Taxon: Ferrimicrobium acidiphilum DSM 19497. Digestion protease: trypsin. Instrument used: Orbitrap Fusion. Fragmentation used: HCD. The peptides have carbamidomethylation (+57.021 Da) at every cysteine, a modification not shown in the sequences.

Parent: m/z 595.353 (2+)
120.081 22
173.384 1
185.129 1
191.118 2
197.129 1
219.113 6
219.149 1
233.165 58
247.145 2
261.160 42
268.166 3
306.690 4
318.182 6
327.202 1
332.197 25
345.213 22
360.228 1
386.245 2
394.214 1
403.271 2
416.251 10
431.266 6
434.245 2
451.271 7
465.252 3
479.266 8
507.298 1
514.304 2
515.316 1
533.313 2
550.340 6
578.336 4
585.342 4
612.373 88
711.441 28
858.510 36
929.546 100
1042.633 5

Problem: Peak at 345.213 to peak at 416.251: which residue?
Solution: The gap amounts to 71.038; the matching residue is alanine (A) at residue mass 71.037.

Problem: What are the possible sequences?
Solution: FLAFVPVAPTK
Match confidence: almost certain, 99%

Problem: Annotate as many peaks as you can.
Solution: imm(F) = 120.081, int. LA = 185.129, int. AF-CO = 191.118, int. VP = 197.129, int. AF = 219.113, int. FV-CO = 219.149, a2 = 233.165, int. FV = 247.145, b2 = 261.160, int. PVA = 268.166, y6++ = 306.690, int. AFV = 318.182, y3-H2O = 327.202, b3 = 332.197, y3 = 345.213, y4 = 416.251, int. LAFV = 431.266, a4 = 451.271, b4 = 479.266, y5 = 515.316, a5 = 550.340, b5 = 578.336, y6 = 612.373, y7 = 711.441, y8 = 858.510, y9 = 929.546, y10 = 1042.633

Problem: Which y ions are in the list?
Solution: y3, y4, y5, y6, y7, y8, y9 and y10.

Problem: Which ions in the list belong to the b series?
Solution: b2, b3, b4 and b5.

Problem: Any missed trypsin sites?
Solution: Count: 0.

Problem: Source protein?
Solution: L-2,4-diaminobutyrate decarboxylase (ddc, A0A0D8FQK6), residues 77 to 87.